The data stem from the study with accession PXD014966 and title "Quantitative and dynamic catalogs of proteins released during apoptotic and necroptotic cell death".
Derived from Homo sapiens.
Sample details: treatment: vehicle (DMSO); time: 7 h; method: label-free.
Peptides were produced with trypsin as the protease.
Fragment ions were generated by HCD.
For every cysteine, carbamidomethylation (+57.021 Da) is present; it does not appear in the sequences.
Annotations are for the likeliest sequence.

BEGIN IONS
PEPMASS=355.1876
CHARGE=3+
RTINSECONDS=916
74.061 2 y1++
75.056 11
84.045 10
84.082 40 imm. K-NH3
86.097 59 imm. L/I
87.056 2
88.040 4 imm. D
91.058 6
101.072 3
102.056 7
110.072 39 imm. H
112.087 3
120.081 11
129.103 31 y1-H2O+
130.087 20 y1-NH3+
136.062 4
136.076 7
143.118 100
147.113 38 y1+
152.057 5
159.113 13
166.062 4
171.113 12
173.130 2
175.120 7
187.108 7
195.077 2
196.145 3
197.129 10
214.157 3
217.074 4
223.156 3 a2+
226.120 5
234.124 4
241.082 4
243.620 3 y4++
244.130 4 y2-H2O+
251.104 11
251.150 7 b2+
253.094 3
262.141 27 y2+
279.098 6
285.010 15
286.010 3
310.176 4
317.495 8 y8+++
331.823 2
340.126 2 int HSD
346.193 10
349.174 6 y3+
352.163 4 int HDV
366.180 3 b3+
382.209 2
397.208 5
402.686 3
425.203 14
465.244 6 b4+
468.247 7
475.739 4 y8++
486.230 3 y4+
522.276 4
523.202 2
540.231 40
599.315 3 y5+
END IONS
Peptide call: LHDVLHSDK (prob. 0.99)
Mods: none
Molecular formula: C46H74N14O15
Calculated mass: 1062.5458 Da
Error: -4.5 ppm
Intensity explained: 45%
Cleavages seen: 8 of 8
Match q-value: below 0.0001
Protein's organism: Homo sapiens